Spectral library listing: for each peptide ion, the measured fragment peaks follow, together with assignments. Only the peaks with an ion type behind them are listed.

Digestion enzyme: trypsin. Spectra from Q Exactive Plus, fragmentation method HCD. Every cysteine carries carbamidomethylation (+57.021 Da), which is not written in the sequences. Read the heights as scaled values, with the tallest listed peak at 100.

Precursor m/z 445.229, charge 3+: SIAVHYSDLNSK
	129.103, 18 y1-H2O
	130.087, 7 y1-NH3
	136.076, 17 immonium Y
	147.113, 12 y1
	173.129, 100 a2
	201.124, 13 b2
	216.134, 4 y2-H2O
	234.145, 13 y2
	244.166, 2 a3
	308.172, 17 int(AVH)
	348.188, 6 y3
	461.272, 6 y4
	482.230, 14 y8++
	503.188, 5 int(HYSD)
	663.333, 11 y6
	826.396, 15 y7
	963.452, 4 y8
Posterior probability: 0.99